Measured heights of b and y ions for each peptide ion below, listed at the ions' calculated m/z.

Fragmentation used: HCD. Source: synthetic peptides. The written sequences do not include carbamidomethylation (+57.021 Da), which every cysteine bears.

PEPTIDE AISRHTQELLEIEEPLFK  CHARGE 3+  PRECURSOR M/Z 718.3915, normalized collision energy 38
147.113	140 y1
185.128	70 b2
294.181	440 y2
333.688	60 b6^2
397.717	280 b7^2
407.265	60 y3
428.262	120 b4
462.238	999 b8^2
504.318	669 y4
518.780	330 b9^2
565.320	130 b5
575.322	90 b10^2
633.361	80 y5
639.844	140 b11^2
666.368	90 b6
744.403	40 y12^2
762.403	140 y6
794.427	70 b7
875.487	130 y7
923.469	290 b8
1004.530	110 y8
1036.553	120 b9
1117.614	70 y9
1149.637	40 b10
1278.680	50 b11

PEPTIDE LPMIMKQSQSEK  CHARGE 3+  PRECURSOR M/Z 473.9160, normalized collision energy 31
147.113	419 y1
211.144	123 b2
276.155	99 y2
342.185	382 b3
363.187	173 y3
417.719	234 y7^2
483.240	419 y8^2
491.246	74 y4
539.782	691 y9^2
578.278	493 y5
605.302	950 y10^2
653.828	999 y11^2
706.337	518 y6
834.432	493 y7
965.472	653 y8
1078.556	308 y9
1209.597	62 y10

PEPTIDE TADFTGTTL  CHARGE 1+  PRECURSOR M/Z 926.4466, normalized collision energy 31
173.092	190 b2
233.150	230 y2
288.119	999 b3
334.197	60 y3
435.187	240 b4
492.266	110 y5
536.235	220 b5
593.257	130 b6
694.304	110 b7
795.352	40 b8

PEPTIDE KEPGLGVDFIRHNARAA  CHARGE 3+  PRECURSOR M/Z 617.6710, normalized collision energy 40
161.092	36 y2
258.145	107 b2
317.193	36 y3
320.170	18 y6^2
388.230	71 y4
398.220	18 y7^2
454.762	18 y8^2
502.273	125 y5
528.297	642 y9^2
528.790	375 b10^2
585.810	89 y10^2
635.344	54 y11^2
639.332	303 y6
663.855	357 y12^2
720.397	178 y13^2
732.391	18 b13^2
748.908	571 y14^2
767.910	18 b14^2
795.433	18 y7
797.434	999 y15^2
861.955	54 y16^2
1055.586	18 y9

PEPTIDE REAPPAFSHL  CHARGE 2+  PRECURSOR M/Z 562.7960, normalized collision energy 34
132.102	20 y1
269.161	659 y2
276.150	60 b5^2
286.151	50 b2
311.669	30 b6^2
356.193	230 y3
357.188	160 b3
385.203	40 b7^2
420.224	10 y8^2
428.719	50 b8^2
454.241	80 b4
497.249	180 b9^2
503.261	50 y4
551.294	20 b5
574.298	20 y5
622.331	490 b6
671.351	40 y6
768.404	90 y7
769.399	460 b7
856.431	999 b8
993.490	20 b9

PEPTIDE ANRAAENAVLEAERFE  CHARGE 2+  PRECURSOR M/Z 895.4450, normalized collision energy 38
148.060	200 y1
186.087	400 b2
295.129	466 y2
342.188	799 b3
399.696	400 b8^2
413.226	200 b4
449.230	266 b9^2
451.230	866 y3
484.263	133 b5
505.773	67 b10^2
580.273	133 y4
613.305	533 b6
651.310	999 y5
727.348	333 b7
748.384	799 b14^2
780.352	333 y6
798.385	733 b8
802.905	133 y14^2
821.918	67 b15^2
859.926	67 y15^2
893.436	666 y7
897.454	932 b9
992.505	400 y8
1010.538	333 b10
1063.542	400 y9
1139.580	666 b11
1177.585	599 y10
1210.617	133 b12
1306.627	333 y11
1339.660	266 b13
1377.664	466 y12
1448.702	533 y13

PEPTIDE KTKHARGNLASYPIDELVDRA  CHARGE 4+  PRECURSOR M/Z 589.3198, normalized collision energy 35
230.150	20 b2
230.629	10 y4^2
246.156	180 y2
287.171	20 y5^2
358.245	20 b3
359.881	20 b10^3
361.183	210 y3
388.891	30 b11^3
460.251	549 y4
475.597	20 b13^3
503.799	50 b9^2
514.275	40 y9^2
539.317	130 b10^2
573.336	320 y5
582.833	490 b11^2
632.343	20 b17^3
664.365	999 b12^2
665.365	250 b18^3
702.378	240 y6
712.891	70 b13^2
769.434	50 b14^2
817.405	649 y7
826.947	110 b15^2
891.468	70 b16^2
930.489	70 y8
1027.542	40 y9
1077.628	10 b10
1164.660	20 b11
1327.723	20 b12

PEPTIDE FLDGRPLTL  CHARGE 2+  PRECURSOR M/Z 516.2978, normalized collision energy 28
132.102	30 y1
261.160	130 b2
442.764	30 y8^2
589.309	10 b5
656.409	80 y6
771.436	999 y7
799.446	20 b7
884.520	120 y8
900.494	20 b8

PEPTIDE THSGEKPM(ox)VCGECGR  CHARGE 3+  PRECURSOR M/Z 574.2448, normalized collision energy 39
175.119	106 y1
232.140	59 y2
239.114	999 b2
326.146	94 b3
369.637	47 y6^2
383.167	24 b4
392.171	212 y3
512.210	47 b5
521.214	59 y4
541.215	188 y9^2
578.235	411 y5
605.262	94 y10^2
640.305	12 b6
669.784	12 y11^2
698.294	59 y12^2
738.266	635 y6
741.810	141 y13^2
837.334	411 y7
984.370	59 y8
1081.422	294 y9